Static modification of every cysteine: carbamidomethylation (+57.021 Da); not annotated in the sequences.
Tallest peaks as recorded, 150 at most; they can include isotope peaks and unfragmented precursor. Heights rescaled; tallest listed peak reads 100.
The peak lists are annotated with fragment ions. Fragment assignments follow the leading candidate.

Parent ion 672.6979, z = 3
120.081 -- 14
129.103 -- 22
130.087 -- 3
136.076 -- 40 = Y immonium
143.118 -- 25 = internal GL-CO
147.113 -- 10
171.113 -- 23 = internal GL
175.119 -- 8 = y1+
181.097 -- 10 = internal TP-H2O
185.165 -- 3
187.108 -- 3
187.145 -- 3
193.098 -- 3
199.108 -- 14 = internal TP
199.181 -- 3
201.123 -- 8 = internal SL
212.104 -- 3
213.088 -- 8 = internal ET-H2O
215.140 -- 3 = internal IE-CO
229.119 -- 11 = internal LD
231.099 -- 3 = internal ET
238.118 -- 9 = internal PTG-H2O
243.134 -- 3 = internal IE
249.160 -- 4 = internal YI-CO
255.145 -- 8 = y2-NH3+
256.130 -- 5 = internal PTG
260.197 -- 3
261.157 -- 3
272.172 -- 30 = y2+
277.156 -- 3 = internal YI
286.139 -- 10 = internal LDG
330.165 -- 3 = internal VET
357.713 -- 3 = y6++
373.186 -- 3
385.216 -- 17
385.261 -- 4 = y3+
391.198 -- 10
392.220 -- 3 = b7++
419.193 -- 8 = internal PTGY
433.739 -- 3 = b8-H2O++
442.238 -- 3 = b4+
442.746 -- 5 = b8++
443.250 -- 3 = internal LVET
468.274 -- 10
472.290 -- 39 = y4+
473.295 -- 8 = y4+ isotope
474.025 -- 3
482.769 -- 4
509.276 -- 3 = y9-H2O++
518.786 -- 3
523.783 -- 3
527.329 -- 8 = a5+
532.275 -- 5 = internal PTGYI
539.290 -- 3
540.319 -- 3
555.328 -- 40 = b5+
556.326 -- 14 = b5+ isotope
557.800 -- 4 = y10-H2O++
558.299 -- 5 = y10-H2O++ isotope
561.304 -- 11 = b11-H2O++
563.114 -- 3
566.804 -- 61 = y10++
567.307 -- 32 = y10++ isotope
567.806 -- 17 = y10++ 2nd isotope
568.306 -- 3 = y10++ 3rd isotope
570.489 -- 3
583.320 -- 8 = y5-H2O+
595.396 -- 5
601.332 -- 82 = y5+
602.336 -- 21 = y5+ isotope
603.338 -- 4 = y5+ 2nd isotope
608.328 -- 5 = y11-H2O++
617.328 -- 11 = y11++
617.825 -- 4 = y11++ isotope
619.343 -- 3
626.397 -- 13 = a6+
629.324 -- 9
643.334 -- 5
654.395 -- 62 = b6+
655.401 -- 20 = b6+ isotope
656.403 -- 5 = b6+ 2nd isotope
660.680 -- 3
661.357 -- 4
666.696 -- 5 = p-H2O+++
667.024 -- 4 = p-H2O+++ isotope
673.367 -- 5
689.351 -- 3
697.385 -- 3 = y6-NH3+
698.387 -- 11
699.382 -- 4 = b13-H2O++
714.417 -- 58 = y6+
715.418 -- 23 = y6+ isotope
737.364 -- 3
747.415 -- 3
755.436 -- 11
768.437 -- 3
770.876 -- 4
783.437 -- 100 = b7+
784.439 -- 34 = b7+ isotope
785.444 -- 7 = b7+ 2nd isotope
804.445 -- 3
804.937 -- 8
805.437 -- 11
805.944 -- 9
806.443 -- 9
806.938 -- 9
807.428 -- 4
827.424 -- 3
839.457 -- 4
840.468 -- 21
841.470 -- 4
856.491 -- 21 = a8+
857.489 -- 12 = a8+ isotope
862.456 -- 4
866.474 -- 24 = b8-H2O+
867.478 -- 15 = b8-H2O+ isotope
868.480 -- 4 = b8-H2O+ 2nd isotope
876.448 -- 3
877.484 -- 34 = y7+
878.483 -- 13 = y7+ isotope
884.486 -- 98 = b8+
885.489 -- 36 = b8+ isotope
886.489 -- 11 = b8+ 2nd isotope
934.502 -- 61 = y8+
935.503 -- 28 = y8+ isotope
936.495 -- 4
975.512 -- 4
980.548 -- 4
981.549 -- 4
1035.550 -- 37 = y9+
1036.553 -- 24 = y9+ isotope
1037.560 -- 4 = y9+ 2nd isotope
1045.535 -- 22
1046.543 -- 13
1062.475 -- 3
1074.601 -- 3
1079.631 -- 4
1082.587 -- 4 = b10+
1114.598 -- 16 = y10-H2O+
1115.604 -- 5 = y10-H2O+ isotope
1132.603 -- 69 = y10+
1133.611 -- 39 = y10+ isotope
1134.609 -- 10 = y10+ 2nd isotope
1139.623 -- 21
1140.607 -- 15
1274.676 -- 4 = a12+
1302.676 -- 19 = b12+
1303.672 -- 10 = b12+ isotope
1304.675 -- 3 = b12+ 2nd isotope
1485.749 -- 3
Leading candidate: RLDGLVETPTGYIESLPR
Posterior probability: 0.99
Mods: none
Calculated mass: 2015.0688 Da
Precursor mass error: +1.5 ppm
Species: Homo sapiens
Precursor neutral mass: 2015.072 Da
Order taken from the database: R1-G4

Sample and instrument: Derived from Homo sapiens. Note that fragmentation was by HCD.